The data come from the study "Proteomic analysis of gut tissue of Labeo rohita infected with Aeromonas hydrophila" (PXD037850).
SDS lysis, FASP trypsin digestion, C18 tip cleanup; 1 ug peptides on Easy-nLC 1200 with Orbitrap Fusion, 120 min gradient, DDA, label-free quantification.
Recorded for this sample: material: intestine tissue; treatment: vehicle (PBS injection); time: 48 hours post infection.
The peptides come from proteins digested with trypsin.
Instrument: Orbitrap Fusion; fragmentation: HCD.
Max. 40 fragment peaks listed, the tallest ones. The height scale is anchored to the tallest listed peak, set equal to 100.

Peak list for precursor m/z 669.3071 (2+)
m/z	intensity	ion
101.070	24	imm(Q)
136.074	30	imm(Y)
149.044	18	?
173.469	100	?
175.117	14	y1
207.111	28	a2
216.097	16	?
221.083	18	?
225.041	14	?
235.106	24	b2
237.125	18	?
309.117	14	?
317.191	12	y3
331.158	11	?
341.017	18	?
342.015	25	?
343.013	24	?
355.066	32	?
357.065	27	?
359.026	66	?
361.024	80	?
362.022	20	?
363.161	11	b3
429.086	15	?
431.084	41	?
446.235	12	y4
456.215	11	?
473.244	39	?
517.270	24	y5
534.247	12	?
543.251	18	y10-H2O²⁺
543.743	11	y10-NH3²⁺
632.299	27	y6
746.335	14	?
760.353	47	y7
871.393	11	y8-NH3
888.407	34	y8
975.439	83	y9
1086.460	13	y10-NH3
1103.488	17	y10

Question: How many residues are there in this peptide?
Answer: It has 12 residues.

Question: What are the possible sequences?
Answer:
1. YAQSQQDAEAAR - confident, 99%